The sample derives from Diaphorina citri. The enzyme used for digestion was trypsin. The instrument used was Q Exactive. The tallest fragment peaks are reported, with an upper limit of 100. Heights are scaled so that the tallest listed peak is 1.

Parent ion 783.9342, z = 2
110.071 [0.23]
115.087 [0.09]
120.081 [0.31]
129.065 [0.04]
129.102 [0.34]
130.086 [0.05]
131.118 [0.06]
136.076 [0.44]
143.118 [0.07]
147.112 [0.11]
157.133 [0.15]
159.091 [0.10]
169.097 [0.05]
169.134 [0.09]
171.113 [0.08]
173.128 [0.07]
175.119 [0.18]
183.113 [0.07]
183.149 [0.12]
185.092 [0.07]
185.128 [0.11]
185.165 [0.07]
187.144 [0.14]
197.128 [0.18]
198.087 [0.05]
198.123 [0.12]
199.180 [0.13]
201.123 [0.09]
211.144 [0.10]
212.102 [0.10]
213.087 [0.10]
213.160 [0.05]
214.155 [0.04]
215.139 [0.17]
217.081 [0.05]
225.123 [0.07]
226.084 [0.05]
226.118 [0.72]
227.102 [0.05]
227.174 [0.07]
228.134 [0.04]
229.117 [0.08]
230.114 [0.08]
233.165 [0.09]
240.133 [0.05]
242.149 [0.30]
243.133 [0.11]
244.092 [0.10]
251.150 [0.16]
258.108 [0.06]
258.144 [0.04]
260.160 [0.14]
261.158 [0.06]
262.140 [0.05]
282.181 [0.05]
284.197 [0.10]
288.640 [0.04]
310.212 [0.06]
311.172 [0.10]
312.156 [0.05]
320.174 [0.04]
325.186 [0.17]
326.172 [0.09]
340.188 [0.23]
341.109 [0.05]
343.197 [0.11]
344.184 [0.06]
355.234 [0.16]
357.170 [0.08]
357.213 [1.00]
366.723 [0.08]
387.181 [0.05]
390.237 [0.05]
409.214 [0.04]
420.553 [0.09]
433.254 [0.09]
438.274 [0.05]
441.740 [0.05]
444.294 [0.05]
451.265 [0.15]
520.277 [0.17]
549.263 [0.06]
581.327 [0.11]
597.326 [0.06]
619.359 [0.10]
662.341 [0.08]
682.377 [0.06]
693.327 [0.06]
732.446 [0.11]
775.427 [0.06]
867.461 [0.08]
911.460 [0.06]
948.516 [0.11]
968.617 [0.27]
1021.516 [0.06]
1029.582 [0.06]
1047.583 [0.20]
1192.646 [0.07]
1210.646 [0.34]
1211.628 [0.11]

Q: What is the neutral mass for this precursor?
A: 1565.854 Da, found by subtracting 1.00728 from the m/z and multiplying the difference by 2.

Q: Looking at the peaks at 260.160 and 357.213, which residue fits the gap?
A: The gap is 97.053, which matches proline (P), residue mass 97.053.

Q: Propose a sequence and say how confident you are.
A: HLSLPAISEVYPQL 99%

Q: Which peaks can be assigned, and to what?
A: 260.160 (y2 +QL) | 357.213 (y3 +P) | 520.277 (y4 +Y) | 251.150 (b2 +HL) | 451.265 (b4 +SL) | 619.359 (b6 +PA) | 732.446 (b7 +I) | 366.723 (b7++) | 948.516 (b9 +SE) | 1047.583 (b10 +V) | 1210.646 (b11 +Y) | 242.149 (y2-H2O) | 243.133 (y2-NH3) | 340.188 (y3-NH3) | 320.174 (b3-H2O) | 433.254 (b4-H2O) | 1192.646 (b11-H2O) | 282.181 (LPA internal) | 597.326 (PAISEV internal) | 110.071 (Imm-H) | 136.076 (Imm-Y)